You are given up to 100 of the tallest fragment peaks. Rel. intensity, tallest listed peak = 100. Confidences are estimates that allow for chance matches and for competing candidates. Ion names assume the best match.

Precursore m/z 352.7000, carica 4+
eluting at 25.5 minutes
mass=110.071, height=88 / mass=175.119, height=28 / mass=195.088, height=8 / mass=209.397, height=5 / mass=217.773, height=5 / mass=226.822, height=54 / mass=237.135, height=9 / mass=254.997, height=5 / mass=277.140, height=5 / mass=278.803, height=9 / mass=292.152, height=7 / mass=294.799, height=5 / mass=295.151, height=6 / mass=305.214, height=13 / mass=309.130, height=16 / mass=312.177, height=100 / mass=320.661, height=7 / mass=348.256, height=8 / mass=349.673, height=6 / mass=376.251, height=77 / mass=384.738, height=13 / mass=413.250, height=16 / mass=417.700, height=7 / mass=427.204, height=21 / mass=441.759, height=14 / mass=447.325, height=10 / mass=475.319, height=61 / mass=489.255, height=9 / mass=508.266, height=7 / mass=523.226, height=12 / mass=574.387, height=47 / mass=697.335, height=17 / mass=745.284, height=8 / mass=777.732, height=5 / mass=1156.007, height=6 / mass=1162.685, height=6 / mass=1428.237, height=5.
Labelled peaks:
175.119 y1
312.177 y2
427.204 y3
292.152 y5++
320.661 y6++
697.335 y7
417.700 y8++
278.803 y8+++
376.251 b1
475.319 b2
574.387 b3
384.738 b5++
413.250 b6++
441.759 b7++
295.151 y2-NH3
348.256 a1
447.325 a2
195.088 int(HG)
237.135 int(VH)
309.130 int(HGGG)
110.071 immonium H
305.214 tag ion
Call: (tmtpro)-AVVHGGGVN(deam)HR
Probability: 99%
Chemical formula: C54[13C]7H99N19[15N]2O17; Calculated mass: 1406.7703 Da; Backbone bonds with an ion: 10 of 10; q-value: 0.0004; Protein match: Probable nicotinate-nucleotide pyrophosphorylase [carboxylating] (nadC, Q6MJL3); Location: 141-151; Order taken from the database: none

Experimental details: The peptides result from digestion with trypsin. Tandem mass spectra were obtained on Orbitrap Fusion Lumos.